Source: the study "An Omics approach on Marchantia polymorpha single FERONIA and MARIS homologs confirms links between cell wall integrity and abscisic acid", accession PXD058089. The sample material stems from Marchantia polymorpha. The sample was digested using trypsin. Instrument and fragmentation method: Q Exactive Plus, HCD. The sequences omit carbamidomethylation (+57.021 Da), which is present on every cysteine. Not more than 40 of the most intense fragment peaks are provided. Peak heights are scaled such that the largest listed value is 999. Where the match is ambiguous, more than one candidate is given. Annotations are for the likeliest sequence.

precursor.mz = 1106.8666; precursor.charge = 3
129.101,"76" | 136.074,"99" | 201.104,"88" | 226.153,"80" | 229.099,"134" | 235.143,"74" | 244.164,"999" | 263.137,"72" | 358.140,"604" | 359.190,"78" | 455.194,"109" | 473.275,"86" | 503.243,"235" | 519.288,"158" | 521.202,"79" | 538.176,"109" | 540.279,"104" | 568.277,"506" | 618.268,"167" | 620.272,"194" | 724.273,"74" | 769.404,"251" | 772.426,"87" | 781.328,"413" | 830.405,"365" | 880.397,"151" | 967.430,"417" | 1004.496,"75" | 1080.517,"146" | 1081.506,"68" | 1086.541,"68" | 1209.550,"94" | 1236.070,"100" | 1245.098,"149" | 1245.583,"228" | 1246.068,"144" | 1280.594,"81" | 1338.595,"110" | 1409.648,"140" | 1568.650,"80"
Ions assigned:
244.164	y2 +PK
359.190	y3 +D
503.243	y5 +GS
618.268	y6 +D
781.328	y7 +Y
880.397	y8 +V
967.430	y9 +S
1080.517	y10 +L
1209.550	y11 +E
1338.595	y12 +E
263.137	b2 +YV
620.272	b5 +PME
830.405	b7 +PL
129.101	y1-H2O
226.153	y2-H2O
1236.070	y23-H2O^2
235.143	a2
201.104	PM-CO internal
229.099	PM internal
358.140	PME internal
455.194	PMEP internal
519.288	PPPVQ internal
568.277	PMEPL internal
136.074	immonium Y
Potential peptides:
1) YVPMEPLPPPVQLGTMTEEELSVYDGSDPK	0.90
Modifications: none; Formula: C148H228N32O50S2; Precursor mass error: +1.7 ppm; Taxon: Marchantia polymorpha; Precursor neutral mass: 3317.578 Da; Order not shown by the fragments: Y1-V2, P3-E5, P6-L7, P8-E18, G26-S27, P29-K30